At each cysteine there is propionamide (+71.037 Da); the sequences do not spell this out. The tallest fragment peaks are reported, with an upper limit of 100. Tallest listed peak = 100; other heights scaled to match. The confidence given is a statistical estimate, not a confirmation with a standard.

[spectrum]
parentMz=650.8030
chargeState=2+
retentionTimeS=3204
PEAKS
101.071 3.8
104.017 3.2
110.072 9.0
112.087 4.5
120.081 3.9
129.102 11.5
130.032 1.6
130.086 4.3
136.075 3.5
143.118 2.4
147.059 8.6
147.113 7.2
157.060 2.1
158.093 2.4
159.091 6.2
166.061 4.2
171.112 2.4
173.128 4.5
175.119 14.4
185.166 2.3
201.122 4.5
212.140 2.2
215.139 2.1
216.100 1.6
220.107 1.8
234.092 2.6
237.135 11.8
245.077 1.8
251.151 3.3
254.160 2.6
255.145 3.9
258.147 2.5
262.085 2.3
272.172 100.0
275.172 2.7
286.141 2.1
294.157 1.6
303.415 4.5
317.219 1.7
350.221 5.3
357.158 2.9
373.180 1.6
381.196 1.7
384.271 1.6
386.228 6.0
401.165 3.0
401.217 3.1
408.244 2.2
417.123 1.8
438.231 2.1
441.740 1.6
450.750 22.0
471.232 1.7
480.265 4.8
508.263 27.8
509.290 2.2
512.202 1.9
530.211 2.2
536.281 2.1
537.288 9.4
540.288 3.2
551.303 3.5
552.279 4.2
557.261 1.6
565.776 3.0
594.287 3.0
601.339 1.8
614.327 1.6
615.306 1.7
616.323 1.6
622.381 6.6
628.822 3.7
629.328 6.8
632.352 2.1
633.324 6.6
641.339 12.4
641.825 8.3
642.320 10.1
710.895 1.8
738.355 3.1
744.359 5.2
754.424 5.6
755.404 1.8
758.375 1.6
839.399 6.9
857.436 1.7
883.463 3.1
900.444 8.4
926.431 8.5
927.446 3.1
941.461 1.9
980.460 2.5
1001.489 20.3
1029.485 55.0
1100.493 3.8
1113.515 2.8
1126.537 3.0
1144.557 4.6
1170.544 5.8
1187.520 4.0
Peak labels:
y1 +K 147.11
y2 +Q 275.17
y3 +Y 438.23
y4 +N 552.28
y5 +W 738.36
y6 +T 839.40
y7 +S 926.43
y8 +C 1100.49
y9 +S 1187.52
b2 +LS 201.12
y1-H2O 129.10
y1-NH3 130.09
y2-NH3 258.15
b3-H2O 357.16
a2 173.13
Imm-Q 101.07
Imm-Y 136.08
Imm-W 159.09
Potential peptides: {"LSCSTWNYQK": "probable, 90%"}
Modifications: only the fixed ones
Precursor mass error: -0.2 ppm
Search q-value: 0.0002
Protein match: WD repeat-containing protein 36 (WDR36, Q8NI36)
Residues: 412-421
Protein's organism: Homo sapiens
Order not shown by the fragments: none

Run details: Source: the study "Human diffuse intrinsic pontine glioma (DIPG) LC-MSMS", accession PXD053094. The sample derives from Homo sapiens. Experimental condition: material: anti-Flag immunoprecipitate from whole-cell lysate; extract: Flag affinity pull-down, SDS-PAGE gel bands. Proteins were digested with trypsin. Fragmentation: HCD; instrument: Q Exactive HF.